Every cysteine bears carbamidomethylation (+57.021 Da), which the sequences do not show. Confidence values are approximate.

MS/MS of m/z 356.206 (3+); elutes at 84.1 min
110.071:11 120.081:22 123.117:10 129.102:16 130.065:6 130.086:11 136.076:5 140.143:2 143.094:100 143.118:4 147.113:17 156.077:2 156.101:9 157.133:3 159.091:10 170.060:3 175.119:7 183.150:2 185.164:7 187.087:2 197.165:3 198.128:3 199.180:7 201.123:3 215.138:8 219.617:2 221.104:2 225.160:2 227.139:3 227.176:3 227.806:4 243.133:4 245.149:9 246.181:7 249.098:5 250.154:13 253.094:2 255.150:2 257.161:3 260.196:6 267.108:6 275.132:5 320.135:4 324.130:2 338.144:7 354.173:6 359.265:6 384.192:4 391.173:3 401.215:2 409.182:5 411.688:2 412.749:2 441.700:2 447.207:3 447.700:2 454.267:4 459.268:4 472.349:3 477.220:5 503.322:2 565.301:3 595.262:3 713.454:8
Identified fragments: 147.113 y(1); 246.181 y(2); 359.265 y(3); 472.349 y(4); 267.108 b(2); 338.144 b(3); 409.182 b(4); 595.262 b(5); 129.102 y(1)-H2O; 130.086 y(1)-NH3; 249.098 b(2)-H2O; 320.135 b(3)-H2O; 391.173 b(4)-H2O; 110.071 Imm-H; 159.091 Imm-W
Sequences that fit:
- EHAAWLLVK [secure]
Calculated monoisotopic mass: 1065.5971 Da; Explained intensity: 26%; Bonds covered: 7 of 8; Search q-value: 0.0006; Protein's organism: Mus musculus

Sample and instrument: The biological material was derived from Mus musculus. For digestion, trypsin was used. Instrument used: Orbitrap Exploris 480. Fragmentation used: HCD.